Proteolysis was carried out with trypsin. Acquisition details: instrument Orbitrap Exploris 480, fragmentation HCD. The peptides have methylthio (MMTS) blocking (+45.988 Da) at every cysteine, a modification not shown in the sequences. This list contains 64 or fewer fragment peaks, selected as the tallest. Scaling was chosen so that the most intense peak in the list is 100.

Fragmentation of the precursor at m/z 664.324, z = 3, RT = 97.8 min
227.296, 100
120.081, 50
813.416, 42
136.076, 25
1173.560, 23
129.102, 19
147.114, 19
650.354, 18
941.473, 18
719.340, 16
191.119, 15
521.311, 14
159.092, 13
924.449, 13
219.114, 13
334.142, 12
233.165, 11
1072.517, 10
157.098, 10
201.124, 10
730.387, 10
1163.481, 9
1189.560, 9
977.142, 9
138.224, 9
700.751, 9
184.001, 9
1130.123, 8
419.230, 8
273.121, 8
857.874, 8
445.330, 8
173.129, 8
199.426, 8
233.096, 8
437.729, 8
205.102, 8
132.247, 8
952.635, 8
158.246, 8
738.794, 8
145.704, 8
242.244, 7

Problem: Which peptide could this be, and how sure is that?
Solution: FADIGNTVTMQYEGGIFK [very high]

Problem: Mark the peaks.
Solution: y1 at 147.114, y5 at 521.311, y6 at 650.354, y7 at 813.416, y8 at 941.473, y9 at 1072.517, y10 at 1173.560, b2 at 219.114, b3 at 334.142, b7 at 719.340, y1-H2O at 129.102, y8-NH3 at 924.449, a2 at 191.119, int TV-CO at 173.129, int TV at 201.124, int TM-CO at 205.102, int TM at 233.096, int GNT at 273.121, imm. F at 120.081, imm. Y at 136.076

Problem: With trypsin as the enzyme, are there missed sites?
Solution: None were missed.

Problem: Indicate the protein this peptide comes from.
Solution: Uridine 5'-monophosphate synthase (PYRE-F, Q42586), residues 306 to 323 (other genes whose proteins hold it: 2).

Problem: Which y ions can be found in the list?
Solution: y1, y5, y6, y7, y8, y9 and y10.